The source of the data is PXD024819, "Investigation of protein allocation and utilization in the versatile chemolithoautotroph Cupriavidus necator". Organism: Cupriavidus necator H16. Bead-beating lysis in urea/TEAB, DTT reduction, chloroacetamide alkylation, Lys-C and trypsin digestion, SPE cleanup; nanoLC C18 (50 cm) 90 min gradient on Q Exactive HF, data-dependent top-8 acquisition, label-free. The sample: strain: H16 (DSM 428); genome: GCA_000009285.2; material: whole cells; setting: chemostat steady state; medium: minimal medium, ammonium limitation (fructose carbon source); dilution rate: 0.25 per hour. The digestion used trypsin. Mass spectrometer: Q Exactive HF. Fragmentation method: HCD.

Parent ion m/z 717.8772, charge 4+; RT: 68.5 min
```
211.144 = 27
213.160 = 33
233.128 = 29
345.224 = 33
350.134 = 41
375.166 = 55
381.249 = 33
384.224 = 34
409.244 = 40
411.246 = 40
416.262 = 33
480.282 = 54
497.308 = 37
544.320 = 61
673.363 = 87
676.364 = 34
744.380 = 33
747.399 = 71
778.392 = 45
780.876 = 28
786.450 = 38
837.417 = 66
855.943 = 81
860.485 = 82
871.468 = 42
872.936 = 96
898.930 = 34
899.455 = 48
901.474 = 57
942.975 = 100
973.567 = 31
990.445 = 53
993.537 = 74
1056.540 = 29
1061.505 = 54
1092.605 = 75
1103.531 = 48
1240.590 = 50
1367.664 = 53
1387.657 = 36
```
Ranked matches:
  IVGNLPYNISSPLLFHLMDFADHVR [high]
Chemical formula: C133H202N34O35S
Calculated mass: 2867.4793 Da
Precursor mass error: +0.2 ppm
Explained intensity: 39%
Protein's organism: Cupriavidus necator
Order not shown by the fragments: I1-V2, G3-N4, P6-Y7, P12-L14, M18-D19, F20-D22, H23-R25
Matched peaks: y3 (411.246), y6 (744.380), y8 (990.445), y9 (1103.531), y10 (1240.590), y11 (1387.657), y14 2+ (855.943), y15 2+ (899.455), y16 2+ (942.975), y18 2+ (1056.540), b2 (213.160), b4 (384.224), b5 (497.308), b8 (871.468), b5-NH3 (480.282), internal PYN (375.166)